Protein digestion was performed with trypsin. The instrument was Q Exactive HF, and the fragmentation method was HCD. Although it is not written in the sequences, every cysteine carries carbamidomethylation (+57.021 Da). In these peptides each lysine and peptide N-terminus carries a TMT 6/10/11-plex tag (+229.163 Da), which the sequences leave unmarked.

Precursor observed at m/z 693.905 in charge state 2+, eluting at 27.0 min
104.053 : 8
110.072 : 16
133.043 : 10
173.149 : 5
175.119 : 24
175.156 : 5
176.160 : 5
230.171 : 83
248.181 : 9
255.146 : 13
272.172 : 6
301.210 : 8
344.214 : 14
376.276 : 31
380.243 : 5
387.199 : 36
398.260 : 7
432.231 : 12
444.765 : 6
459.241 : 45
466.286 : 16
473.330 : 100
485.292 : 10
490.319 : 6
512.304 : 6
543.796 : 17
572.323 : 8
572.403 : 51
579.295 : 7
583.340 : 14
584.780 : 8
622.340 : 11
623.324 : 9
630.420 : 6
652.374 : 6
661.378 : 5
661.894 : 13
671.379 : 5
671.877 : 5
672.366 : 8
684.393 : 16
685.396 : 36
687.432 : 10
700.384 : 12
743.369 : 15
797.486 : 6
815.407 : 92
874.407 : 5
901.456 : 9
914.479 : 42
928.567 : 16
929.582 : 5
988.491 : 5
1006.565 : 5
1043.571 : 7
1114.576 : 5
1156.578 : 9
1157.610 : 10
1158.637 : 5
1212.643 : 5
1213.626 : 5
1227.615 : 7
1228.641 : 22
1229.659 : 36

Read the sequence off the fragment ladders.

The precursor ion at m/z 693.905 carries charge 2+, so its neutral mass is 1385.795 Da.

y series, C-terminal end first, starting from the mass of water plus a proton (19.018):
y1 376.276: +357.258 = K(+229.16)
y2 473.330: +97.054 = P
y3 572.403: +99.073 = V
y4 687.432: +115.029 = D
y6 928.567: +241.135 = a gap, perhaps L/I + Q
Subtracting the last y ion from MH+: 458.24 = a gap, perhaps D + N, after taking off the terminal +229.16

Start at 1.007 (a proton) and follow the b series from the N-terminus:
b1 344.214: +343.207 = N with the terminal +229.16
b2 459.241: +115.027 = D
b3 572.323: +113.082 = L/I
b4 700.384: +128.061 = Q
b5 815.407: +115.023 = D
b6 914.479: +99.072 = V
Last b ion to whole peptide (MH+, less water): 454.31 = a gap, perhaps K(+229.16) + P

This spectrum was matched to NDLQDVPK, which has a computed mass of 1385.792 Da. The steps do not tell L from I, so the letters chosen there are not shown by the ladders.

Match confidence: secure, 99%
Ion assignments: 473.330 [y2], 815.407 [b5], 230.171 [whole tag], 572.403 [y3], 459.241 [b2], 914.479 [b6], 685.396 [prec-NH3++], 376.276 [y1], 928.567 [y6], 344.214 [b1], 700.384 [b4], 687.432 [y4], 572.323 [b3]